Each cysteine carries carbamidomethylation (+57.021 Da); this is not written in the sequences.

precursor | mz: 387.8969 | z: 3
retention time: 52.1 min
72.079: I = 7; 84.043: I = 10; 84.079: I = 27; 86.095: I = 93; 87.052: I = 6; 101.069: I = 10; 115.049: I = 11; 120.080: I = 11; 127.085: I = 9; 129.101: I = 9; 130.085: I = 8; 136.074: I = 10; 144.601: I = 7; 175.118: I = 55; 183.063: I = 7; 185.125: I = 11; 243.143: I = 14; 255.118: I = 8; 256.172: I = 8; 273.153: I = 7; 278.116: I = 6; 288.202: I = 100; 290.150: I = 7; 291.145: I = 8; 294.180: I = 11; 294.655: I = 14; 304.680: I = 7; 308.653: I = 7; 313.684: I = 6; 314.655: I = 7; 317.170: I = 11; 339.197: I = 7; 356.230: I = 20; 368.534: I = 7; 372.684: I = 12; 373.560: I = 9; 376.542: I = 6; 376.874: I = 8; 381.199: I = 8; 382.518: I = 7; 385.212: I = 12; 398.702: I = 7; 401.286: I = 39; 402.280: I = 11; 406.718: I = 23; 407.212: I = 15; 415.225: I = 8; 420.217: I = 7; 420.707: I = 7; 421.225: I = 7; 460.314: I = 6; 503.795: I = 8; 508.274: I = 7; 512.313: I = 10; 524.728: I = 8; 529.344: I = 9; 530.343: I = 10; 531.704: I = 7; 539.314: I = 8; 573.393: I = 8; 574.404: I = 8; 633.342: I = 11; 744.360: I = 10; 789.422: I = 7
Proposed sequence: LREAYQILR
Confidence: 45%
Other possibilities: LREAYQLIR (45%)
The sequence fits with Ile and with Leu.
Precursor neutral mass: 1160.669 Da
Fragment assignments (best match):
y2+: 288.20
immonium L/I: 86.10
y1+: 175.12
y3+: 401.29
b6-NH3++: 372.68
b5++: 317.17
b6-NH3+: 744.36
immonium Q: 101.07
y4-NH3+: 512.31
immonium Y: 136.07
y4+: 529.34
b2-NH3++: 127.09
b6++: 381.20
b5-NH3++: 308.65

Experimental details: Origin (species): Morus alba. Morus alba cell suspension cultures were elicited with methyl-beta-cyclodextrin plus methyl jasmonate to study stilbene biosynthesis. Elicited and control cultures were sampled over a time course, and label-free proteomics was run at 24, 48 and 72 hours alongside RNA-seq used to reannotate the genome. Sample details: material: suspension culture cells; extract: total protein, phenol extraction, tryptic digest. The protein sample was treated with trypsin for digestion. Spectra were recorded on 6550 iFunnel Q-TOF LC/MS using CID fragmentation.